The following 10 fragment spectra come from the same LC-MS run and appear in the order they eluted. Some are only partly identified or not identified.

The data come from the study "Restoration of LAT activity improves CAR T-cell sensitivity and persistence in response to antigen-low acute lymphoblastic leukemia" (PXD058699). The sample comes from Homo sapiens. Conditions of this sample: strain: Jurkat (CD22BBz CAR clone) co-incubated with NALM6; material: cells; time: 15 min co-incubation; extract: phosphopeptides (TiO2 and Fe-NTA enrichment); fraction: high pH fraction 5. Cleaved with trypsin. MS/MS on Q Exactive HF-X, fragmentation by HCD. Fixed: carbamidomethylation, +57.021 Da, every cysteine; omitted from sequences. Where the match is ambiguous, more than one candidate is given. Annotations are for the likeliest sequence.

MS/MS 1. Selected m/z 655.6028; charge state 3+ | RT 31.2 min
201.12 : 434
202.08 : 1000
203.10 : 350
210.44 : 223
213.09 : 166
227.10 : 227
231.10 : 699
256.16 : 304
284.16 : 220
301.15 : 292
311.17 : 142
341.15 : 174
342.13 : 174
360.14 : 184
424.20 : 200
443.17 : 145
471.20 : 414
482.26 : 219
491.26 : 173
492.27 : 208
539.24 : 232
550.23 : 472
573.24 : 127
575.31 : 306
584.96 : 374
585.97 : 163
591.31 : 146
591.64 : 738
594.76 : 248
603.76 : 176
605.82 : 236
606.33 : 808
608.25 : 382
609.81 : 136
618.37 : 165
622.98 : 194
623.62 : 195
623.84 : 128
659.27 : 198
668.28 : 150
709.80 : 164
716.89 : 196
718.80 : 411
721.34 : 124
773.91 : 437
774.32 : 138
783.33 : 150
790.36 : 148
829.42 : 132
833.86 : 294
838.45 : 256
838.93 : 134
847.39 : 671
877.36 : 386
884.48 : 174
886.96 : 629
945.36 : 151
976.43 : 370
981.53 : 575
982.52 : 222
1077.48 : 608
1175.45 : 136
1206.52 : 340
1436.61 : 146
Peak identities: 311.17 [y2], 471.20 [y3], 608.25 [y4], 721.34 [y5], 945.36 [y7], 1175.45 [y9], 201.12 [b2], 790.36 [b7], 847.39 [y7-98], 424.20 [y7-98^2], 976.43 [y8-98], 1077.48 [y9-98], 539.24 [y9-98^2], 1206.52 [y10-98], 603.76 [y10-98^2], 668.28 [y11-98^2], 1436.61 [y12-98], 718.80 [y12-98^2], 783.33 [y13-98^2], 833.86 [y14-98^2], 877.36 [y15-98^2], 284.16 [b3-18], 360.14 [internal ETE]
Potential peptides:
- ISTETEETEGS[Phospho]LHCCK[Label:2H(4)] | high
Matched intensity: 35%

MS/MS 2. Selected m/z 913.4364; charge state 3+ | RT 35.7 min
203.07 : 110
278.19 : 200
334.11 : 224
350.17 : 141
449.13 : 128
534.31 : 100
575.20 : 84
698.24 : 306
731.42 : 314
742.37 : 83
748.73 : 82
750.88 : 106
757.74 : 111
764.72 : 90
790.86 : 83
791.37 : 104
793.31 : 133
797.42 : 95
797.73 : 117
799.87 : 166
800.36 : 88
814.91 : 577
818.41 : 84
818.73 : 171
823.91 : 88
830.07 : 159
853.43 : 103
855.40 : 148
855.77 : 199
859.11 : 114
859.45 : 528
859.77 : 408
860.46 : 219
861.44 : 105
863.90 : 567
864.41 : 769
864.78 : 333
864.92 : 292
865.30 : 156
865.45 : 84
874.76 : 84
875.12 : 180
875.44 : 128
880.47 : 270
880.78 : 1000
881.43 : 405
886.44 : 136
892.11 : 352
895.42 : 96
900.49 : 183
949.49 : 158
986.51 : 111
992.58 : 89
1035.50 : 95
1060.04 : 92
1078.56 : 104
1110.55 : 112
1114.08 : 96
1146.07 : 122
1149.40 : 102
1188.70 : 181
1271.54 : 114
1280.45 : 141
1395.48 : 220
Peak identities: 278.19 [y2], 731.42 [y6], 860.46 [y7], 992.58 [y8], 1188.70 [y10], 949.49 [y15^2], 1035.50 [y17^2], 350.17 [b3], 900.49 [y15-98^2], 986.51 [y17-98^2], 1060.04 [y18-98^2], 1110.55 [y19-98^2], 1146.07 [y20-98^2], 880.78 [prec-98^3]
Potential peptides:
- SVYATM[Oxidation]GDHENR[Label:13C(6)]S[Phospho]PVK[Label:2H(4)]EPVEQPR[Label:13C(6)] | fairly high
Matched intensity: 24%

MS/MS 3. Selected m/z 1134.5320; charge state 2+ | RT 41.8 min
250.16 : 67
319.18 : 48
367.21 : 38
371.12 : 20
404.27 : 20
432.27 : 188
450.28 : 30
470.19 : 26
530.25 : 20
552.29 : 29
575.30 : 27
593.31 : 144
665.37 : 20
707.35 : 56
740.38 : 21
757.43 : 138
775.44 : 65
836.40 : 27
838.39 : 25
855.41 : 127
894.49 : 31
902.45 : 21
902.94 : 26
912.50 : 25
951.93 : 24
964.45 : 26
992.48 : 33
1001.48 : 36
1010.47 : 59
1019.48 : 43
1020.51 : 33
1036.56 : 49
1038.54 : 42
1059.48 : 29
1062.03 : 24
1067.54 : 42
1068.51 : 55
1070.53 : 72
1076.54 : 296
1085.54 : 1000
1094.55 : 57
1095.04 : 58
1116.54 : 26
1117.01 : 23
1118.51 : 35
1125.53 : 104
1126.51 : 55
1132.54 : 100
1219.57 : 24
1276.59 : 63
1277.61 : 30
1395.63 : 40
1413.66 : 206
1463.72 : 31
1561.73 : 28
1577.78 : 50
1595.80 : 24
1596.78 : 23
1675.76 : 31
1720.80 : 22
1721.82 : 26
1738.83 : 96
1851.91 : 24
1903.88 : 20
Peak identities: 367.21 [y3], 593.31 [y5], 707.35 [y6], 836.40 [y7], 964.45 [y8], 1132.54 [y10], 1219.57 [y11], 1276.59 [y12], 1413.66 [y13], 1738.83 [y16], 1851.91 [y17], 250.16 [b2], 530.25 [b4], 740.38 [b6], 855.41 [b7], 992.48 [b8], 1561.73 [b14], 1675.76 [b15], 838.39 [b15^2], 1059.48 [b19^2], 575.30 [y5-18], 1395.63 [y13-18], 1720.80 [y16-18], 1721.82 [y16-17], 319.18 [b3-98], 432.27 [b4-98], 757.43 [b7-98], 894.49 [b8-98], 1038.54 [b10-98], 1118.51 [b10-18], 1463.72 [b14-98], 1577.78 [b15-98], 902.45 [b17-98^2], 1010.47 [b19-98^2], 1085.54 [prec-98^2], 1125.53 [prec-18^2], 470.19 [internal ENPE]
Potential peptides:
- R[Label:13C(6)]SS[Phospho]LPLDHGSPAQENPESEK[Label:2H(4)] | medium
- R[Label:13C(6)]S[Phospho]SLPLDHGSPAQENPESEK[Label:2H(4)] | very low
Positional isomers that this scan does not fully resolve.

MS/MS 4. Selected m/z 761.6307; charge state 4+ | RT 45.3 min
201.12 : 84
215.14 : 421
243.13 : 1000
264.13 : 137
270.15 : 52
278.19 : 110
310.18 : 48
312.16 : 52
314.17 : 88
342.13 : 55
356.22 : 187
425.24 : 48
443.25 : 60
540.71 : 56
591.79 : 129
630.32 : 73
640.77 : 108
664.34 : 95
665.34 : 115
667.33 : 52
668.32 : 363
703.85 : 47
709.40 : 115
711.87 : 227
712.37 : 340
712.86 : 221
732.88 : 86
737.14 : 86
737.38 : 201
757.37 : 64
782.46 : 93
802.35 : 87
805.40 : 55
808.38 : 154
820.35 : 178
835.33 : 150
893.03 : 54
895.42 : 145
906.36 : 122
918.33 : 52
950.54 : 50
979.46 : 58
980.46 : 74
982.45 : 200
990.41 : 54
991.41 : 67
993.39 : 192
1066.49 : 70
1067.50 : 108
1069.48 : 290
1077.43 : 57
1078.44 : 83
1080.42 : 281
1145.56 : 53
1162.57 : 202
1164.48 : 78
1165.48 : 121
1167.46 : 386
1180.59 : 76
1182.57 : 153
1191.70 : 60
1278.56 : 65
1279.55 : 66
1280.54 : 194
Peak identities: 782.46 [y8], 1191.70 [y12], 893.03 [y17^2], 950.54 [y18^2], 709.40 [y20^3], 918.33 [b7], 1067.50 [b18^2], 820.35 [b7-98], 737.14 [prec-98^4], 757.37 [prec-17^4]
Potential peptides:
- ES[Phospho]R[Label:13C(6)]QESDPEDDDVK[Label:2H(4)]K[Label:2H(4)]PALQSSVVATSK[Label:2H(4)] | very low
- ESR[Label:13C(6)]QES[Phospho]DPEDDDVK[Label:2H(4)]K[Label:2H(4)]PALQSSVVATSK[Label:2H(4)] | very low
Positional isomers that this scan does not fully resolve.

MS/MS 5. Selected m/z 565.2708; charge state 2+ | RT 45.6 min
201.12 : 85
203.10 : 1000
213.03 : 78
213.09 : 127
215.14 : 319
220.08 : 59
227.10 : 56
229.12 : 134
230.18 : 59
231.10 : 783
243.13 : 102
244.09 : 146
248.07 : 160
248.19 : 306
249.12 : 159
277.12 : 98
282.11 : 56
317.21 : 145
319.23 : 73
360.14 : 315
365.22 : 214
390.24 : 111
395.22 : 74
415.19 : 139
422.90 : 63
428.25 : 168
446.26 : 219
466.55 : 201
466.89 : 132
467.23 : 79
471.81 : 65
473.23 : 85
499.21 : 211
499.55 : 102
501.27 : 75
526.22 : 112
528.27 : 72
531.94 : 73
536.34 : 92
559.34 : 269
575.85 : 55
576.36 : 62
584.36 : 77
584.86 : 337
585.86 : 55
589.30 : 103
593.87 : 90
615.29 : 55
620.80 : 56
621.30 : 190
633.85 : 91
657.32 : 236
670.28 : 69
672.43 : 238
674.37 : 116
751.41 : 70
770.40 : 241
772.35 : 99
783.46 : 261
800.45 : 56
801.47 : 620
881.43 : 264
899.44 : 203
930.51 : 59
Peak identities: 248.19 [y2], 415.19 [y3], 657.32 [y5], 770.40 [y6], 899.44 [y7], 231.10 [b2], 360.14 [b3], 473.23 [b4], 230.18 [y2-18], 317.21 [y3-98], 446.26 [y4-98], 526.22 [y4-18], 559.34 [y5-98], 672.43 [y6-98], 801.47 [y7-98], 930.51 [y8-98], 213.09 [b2-18], 881.43 [b8-98], 203.10 [a2], 215.14 [internal EL-28], 243.13 [internal EL]
Potential peptides:
- TEELIES[Phospho]PK[Label:2H(4)] | high
Matched intensity: 56%

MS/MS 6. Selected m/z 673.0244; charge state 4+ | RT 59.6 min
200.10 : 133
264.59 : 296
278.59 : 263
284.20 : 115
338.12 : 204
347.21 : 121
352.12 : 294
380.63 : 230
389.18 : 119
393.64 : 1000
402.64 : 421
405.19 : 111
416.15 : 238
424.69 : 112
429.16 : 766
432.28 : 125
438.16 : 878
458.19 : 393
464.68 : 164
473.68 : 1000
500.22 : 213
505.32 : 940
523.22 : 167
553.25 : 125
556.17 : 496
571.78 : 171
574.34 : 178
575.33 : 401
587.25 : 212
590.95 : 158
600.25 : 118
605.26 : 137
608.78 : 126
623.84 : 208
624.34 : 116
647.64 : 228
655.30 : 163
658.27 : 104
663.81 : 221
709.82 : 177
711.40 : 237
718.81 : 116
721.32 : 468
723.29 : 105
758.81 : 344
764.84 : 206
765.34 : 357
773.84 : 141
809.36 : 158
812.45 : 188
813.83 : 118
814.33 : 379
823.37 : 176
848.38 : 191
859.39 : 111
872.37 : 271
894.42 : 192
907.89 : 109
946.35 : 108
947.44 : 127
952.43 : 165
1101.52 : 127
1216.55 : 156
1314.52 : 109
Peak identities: 505.32 [y4], 405.19 [y6^2], 600.25 [y9^2], 1314.52 [y10], 723.29 [y11^2], 758.81 [y12^2], 872.37 [y14^2], 907.89 [y15^2], 556.17 [b5], 278.59 [b5^2], 352.12 [b6^2], 402.64 [b7^2], 438.16 [b8^2], 946.35 [b9], 473.68 [b9^2], 523.22 [b10^2], 587.25 [b11^2], 574.34 [y5-98], 655.30 [y5-17], 711.40 [y6-98], 812.45 [y7-98], 1101.52 [y9-98], 1216.55 [y10-98], 608.78 [y10-98^2], 709.82 [y12-98^2], 773.84 [y13-98^2], 813.83 [y13-18^2], 814.33 [y13-17^2], 823.37 [y14-98^2], 894.42 [y16-98^2], 458.19 [b5-98], 605.26 [b6-98], 393.64 [b7-18^2], 389.18 [b8-98^2], 429.16 [b8-18^2], 848.38 [b9-98], 424.69 [b9-98^2], 464.68 [b9-18^2], 200.10 [internal QA]
Potential peptides:
- HS[Phospho]GGHFTAAVQAMDCETHS[Phospho]PQVR[Label:13C(6)] | high
Matched intensity: 69%

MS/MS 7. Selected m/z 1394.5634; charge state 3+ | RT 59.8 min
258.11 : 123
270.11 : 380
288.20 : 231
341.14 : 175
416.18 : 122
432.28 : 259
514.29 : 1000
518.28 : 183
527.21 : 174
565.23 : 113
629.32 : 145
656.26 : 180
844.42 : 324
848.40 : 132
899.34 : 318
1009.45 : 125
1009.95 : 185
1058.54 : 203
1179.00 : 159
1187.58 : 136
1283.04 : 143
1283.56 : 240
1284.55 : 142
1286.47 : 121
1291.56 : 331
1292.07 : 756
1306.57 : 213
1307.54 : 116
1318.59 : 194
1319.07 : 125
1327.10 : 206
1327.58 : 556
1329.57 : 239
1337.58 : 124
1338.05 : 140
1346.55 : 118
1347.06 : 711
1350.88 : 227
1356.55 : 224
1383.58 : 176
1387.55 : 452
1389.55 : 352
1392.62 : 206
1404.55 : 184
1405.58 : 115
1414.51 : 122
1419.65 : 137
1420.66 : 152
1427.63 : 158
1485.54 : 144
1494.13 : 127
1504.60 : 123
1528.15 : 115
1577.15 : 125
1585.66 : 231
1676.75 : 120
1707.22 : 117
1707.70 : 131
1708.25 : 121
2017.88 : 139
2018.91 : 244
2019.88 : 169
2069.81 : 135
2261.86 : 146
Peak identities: 288.20 [y2], 514.29 [y4], 629.32 [y5], 844.42 [y7], 1058.54 [y9], 1187.58 [y10], 1419.65 [y12], 1676.75 [y14], 2017.88 [y17], 1009.45 [y17^2], 1291.56 [y22^2], 1327.10 [y23^2], 416.18 [b4], 2261.86 [b20], 1283.04 [y22-17^2], 1318.59 [y23-17^2], 270.11 [b3-17], 527.21 [b5-17], 656.26 [b6-17], 899.34 [b8-17], 341.14 [internal QDP], 565.23 [internal PESNH], 1009.95 [y17^2 13C], 1420.66 [y12 13C]
Potential peptides:
- QASEQENEDS[Phospho]MAEAPESNHPEDQETMETISQDPEHK[Label:2H(4)] | fairly high
Matched intensity: 39%

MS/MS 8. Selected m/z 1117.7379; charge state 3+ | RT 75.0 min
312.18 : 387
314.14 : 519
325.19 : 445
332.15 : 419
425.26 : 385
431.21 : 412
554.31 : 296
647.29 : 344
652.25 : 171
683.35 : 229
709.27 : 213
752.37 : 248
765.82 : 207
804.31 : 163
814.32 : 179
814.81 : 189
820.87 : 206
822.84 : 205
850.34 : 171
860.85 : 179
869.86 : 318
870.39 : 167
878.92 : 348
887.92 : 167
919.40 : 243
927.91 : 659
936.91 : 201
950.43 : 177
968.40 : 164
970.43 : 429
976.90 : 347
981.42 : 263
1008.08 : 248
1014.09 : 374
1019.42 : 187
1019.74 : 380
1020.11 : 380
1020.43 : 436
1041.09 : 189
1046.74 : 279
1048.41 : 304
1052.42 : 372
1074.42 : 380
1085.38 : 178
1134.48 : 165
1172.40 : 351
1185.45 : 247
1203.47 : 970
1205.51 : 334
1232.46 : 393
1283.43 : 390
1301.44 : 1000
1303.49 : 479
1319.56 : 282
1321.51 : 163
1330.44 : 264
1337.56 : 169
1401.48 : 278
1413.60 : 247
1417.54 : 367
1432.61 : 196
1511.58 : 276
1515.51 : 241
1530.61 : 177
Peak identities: 312.18 [y2], 425.26 [y3], 554.31 [y4], 683.35 [y5], 850.34 [y6], 332.15 [b3], 431.21 [b4], 647.29 [b6], 1172.40 [b10], 1301.44 [b11], 1511.58 [b13], 869.86 [b15^2], 752.37 [y6-98], 1048.41 [y8-98], 1330.44 [y10-98], 1401.48 [y11-98], 1515.51 [y12-98], 814.81 [y13-98^2], 976.90 [y16-98^2], 314.14 [b3-18], 1074.42 [b10-98], 1203.47 [b11-98], 1283.43 [b11-18], 1413.60 [b13-98], 804.31 [b14-18^2], 820.87 [b15-98^2], 860.85 [b15-18^2], 325.19 [internal PLN]
Potential peptides:
- GHHVTDS[Phospho]ENDEPLNLNAS[Phospho]DS[Phospho]ES[Phospho]EELHR | fairly high
Matched intensity: 50%

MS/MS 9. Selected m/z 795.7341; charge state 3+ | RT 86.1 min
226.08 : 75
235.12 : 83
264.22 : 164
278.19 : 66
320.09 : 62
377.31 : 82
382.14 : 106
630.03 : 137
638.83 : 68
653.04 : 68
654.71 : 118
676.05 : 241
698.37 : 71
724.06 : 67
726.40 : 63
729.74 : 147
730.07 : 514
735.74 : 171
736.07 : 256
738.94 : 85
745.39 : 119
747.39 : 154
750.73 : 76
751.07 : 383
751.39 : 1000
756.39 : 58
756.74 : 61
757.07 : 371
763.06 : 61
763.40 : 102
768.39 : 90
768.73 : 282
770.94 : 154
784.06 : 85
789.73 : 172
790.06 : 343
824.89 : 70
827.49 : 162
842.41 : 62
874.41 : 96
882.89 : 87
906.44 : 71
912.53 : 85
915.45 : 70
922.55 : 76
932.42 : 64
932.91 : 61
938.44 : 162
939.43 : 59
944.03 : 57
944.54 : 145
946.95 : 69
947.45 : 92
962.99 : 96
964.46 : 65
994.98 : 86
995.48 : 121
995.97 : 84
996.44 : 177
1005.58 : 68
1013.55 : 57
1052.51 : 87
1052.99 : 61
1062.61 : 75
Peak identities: 264.22 [y2], 377.31 [y3], 1062.61 [y9], 770.94 [y13^2], 827.49 [y14^2], 944.54 [y16^2], 738.94 [y13-64^2], 226.08 [b2-18], 932.42 [b16-17^2], 996.44 [b17-17^2], 1052.99 [b18-17^2], 789.73 [prec-18^3], 790.06 [prec-17^3]
Potential peptides:
- QDSS[Phospho]PHLTSQR[Label:13C(6)]PVDM[Oxidation]VQLLK[Label:2H(4)] | medium
- QDS[Phospho]SPHLTSQR[Label:13C(6)]PVDM[Oxidation]VQLLK[Label:2H(4)] | very low
Positional isomers that this scan does not fully resolve.

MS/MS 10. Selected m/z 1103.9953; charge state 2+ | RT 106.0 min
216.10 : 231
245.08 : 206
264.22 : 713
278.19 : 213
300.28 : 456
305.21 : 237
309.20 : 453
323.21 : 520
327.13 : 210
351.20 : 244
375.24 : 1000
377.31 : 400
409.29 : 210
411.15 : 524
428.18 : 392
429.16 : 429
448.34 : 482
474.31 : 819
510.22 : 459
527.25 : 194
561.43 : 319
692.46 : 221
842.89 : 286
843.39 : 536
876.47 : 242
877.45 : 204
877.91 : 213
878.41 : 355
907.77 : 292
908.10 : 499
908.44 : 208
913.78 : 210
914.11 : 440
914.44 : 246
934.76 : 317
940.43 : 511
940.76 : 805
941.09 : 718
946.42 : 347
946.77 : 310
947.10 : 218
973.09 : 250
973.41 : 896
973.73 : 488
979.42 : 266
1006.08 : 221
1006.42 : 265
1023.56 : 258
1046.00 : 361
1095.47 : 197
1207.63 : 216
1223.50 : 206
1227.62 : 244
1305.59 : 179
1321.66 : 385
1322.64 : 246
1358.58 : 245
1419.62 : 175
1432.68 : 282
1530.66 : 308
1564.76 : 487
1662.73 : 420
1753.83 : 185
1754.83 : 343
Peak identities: 264.22 [y2], 377.31 [y3], 448.34 [y4], 561.43 [y5], 692.46 [y6], 1023.56 [y9], 1305.59 [y11], 1419.62 [y12], 1662.73 [y14], 216.10 [b2], 1207.63 [y11-98], 1321.66 [y12-98], 1530.66 [y13-17], 1564.76 [y14-98], 327.13 [b3-18], 428.18 [b4-18], 429.16 [b4-17], 527.25 [b5-18], 1095.47 [prec-17^2]
Potential peptides:
- QSETVDQNS[Phospho]DSDEMLAILK[Label:2H(4)] | fairly high
- QSETVDQNSDS[Phospho]DEMLAILK[Label:2H(4)] | very low
Positional isomers that this scan does not fully resolve.
Matched intensity: 27%